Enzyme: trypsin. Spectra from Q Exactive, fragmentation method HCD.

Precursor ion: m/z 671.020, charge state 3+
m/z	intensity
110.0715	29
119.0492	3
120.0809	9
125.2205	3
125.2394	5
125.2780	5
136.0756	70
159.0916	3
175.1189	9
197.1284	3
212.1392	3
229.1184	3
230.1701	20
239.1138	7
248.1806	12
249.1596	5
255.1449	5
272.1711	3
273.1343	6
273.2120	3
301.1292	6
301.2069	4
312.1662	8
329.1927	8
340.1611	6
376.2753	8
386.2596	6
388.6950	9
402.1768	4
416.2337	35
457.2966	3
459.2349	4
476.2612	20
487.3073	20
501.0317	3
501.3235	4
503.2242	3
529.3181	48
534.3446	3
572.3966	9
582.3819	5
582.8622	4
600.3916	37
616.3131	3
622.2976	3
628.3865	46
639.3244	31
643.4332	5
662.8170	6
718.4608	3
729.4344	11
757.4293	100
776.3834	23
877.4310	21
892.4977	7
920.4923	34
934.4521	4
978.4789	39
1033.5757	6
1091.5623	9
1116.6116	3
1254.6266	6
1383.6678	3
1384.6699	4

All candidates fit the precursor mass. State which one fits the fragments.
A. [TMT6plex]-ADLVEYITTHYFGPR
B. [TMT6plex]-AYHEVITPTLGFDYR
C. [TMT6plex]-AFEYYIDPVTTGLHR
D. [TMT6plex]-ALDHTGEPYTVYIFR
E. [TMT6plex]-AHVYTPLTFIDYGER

A; [TMT6plex]-ADLVEYITTHYFGPR. Matches (b and y ions) = 19 for A, 2 for B, 2 for C, 3 for D and 2 for E.

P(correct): 99%
Annotated peaks: {"175.12": "y1", "272.17": "y2", "329.19": "y3", "476.26": "y4", "639.32": "y5", "776.38": "y6", "388.70": "y6++", "877.43": "y7", "978.48": "y8", "1091.56": "y9", "1254.63": "y10", "1383.67": "y11", "301.21": "b1", "416.23": "b2", "529.32": "b3", "628.39": "b4", "757.43": "b5", "920.49": "b6", "1033.58": "b7", "255.14": "y2-NH3", "312.17": "y3-NH3", "459.23": "y4-NH3", "622.30": "y5-NH3", "1116.61": "b8-H2O", "273.21": "a1", "501.32": "a3", "600.39": "a4", "729.43": "a5", "892.50": "a6", "229.12": "internal DL", "239.11": "internal TH", "273.13": "internal HY-CO", "301.13": "internal HY", "340.16": "internal TTH", "402.18": "internal THY", "503.22": "internal TTHY", "110.07": "Imm-H", "120.08": "Imm-F", "136.08": "Imm-Y", "230.17": "intact tag", "1384.67": "y11 iso1"}